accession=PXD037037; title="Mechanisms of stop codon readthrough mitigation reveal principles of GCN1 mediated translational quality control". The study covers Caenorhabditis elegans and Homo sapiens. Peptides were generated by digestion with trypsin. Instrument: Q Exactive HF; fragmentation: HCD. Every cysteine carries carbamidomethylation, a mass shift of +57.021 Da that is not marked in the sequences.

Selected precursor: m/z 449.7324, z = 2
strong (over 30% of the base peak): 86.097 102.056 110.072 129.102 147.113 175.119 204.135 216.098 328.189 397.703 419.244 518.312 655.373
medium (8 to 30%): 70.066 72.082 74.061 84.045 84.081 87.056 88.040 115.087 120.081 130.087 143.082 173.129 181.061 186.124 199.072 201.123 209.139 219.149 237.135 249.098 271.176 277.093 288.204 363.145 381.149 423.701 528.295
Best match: NEHVMIR (near certain)
Mass error: +1.3 ppm; Bond coverage: 5 of 6; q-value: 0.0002; From protein: Eukaryotic translation initiation factor 5A-1 (iff-1, P34563); Measured neutral mass: 897.450 Da; Order not shown by the fragments: N1-E2
Ions assigned: imm(H) (110.072) | y4+ (518.312) | y5++ (328.189) | y3+ (419.244) | y1+ (175.119) | y5+ (655.373) | imm(L/I) (86.097) | imm(E) (102.056) | a2+ (216.098) | imm(V) (72.082) | int. HV-CO (209.139) | imm(E-H2O) (84.045) | b3+ (381.149) | int. HV (237.135) | a1+ (87.056) | b3-H2O+ (363.145) | y2+ (288.204) | y2-NH3+ (271.176)